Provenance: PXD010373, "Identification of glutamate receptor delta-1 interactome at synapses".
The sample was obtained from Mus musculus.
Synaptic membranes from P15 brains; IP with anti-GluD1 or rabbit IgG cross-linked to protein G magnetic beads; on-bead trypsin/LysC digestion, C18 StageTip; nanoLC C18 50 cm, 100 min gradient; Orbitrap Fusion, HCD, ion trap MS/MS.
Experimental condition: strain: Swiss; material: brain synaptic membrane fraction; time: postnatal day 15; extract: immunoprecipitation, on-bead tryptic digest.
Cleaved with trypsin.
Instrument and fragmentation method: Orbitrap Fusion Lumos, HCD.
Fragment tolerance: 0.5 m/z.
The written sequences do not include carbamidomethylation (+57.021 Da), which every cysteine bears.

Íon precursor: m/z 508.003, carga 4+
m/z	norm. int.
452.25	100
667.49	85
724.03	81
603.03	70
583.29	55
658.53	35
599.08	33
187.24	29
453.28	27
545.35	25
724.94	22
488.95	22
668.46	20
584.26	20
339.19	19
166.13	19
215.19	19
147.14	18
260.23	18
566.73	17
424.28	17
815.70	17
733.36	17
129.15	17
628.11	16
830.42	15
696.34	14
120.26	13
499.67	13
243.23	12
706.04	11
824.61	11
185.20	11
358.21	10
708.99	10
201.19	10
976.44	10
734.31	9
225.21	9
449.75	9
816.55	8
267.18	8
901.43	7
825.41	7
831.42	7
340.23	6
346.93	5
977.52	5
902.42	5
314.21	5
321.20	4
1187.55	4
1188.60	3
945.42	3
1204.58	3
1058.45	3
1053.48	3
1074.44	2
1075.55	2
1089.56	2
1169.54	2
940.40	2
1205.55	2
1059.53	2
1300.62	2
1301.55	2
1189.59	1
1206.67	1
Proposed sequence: HSNLMLEDLDKSQEEIK
Probability: 99%
Formula: C85H141N23O32S; Calculated monoisotopic mass: 2027.9834 Da; Explained intensity: 65%; Bond coverage: 11 of 16; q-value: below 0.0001; Protein's organism: Mus musculus; Residues whose order the peaks leave open: H1-S2, D10-K11, S12-E15
Fragment ions:
y1-H2O	129.15
y1	147.14
b2	225.21
y2-NH3	243.23
y2	260.23
b3-H2O	321.20
b3	339.19
a4	424.28
b4	452.25
b4 M+1	453.28
y8^2	488.95
y9^2	545.35
b5	583.29
b5 M+1	584.26
y10^2	603.03
y11-H2O^2	658.53
y11^2	667.49
b6	696.34
y12^2	724.03
y6	733.36
y6 M+1	734.31
b8	940.40
y8	976.44
y8 M+1	977.52
b9	1053.48
y9	1089.56
y10-NH3	1187.55
y10-NH3 M+1	1188.60
y10	1204.58
y10 M+1	1205.55